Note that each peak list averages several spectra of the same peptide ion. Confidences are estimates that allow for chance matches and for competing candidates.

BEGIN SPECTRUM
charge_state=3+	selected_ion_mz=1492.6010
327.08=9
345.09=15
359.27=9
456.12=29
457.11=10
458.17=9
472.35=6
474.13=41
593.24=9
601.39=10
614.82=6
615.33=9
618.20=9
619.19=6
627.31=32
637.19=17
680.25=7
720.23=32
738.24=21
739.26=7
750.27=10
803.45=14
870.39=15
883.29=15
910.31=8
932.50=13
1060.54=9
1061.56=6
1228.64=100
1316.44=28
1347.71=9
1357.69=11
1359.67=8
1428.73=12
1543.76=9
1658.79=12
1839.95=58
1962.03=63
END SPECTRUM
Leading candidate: C[Pyro-carbamidomethyl]NSEYTYEDNGMYIC[Carbamidomethyl]PEC[Carbamidomethyl]AYEWNDAEPAQESDELIVK
Match probability: 0.90
Competing matches: nothing close
Monoisotopic mass: 4474.7811 Da | Share of listed intensity explained: 67% | Stretches of unproven order: C1-S3, Y7-G11, M12-N23, P27-A28, S31-D32, I35-K37
Labelled peaks: 359.27 = y3 +IVK, 472.35 = y4 +L, 601.39 = y5 +E, 803.45 = y7 +SD, 932.50 = y8 +E, 1060.54 = y9 +Q, 1228.64 = y11 +PA, 614.82 = y11^2, 1357.69 = y12 +E, 1428.73 = y13 +A, 1543.76 = y14 +D, 345.09 = b3 +C[Pyro-carbamidomethyl]NS, 474.13 = b4 +E, 637.19 = b5 +Y, 738.24 = b6 +T, 1316.44 = b11, 327.08 = b3-18, 456.12 = b4-18, 619.19 = b5-18, 720.23 = b6-18, 883.29 = b7-18, 458.17 = int(PEC[Carbamidomethyl]A), 593.24 = int(YEWN), 750.27 = int(PEC[Carbamidomethyl]AYE), 615.33 = y11^2 iso1, 739.26 = b6 iso1, 1061.56 = y9 iso1

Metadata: The sample is from Escherichia coli. Tandem mass spectra were obtained by HCD.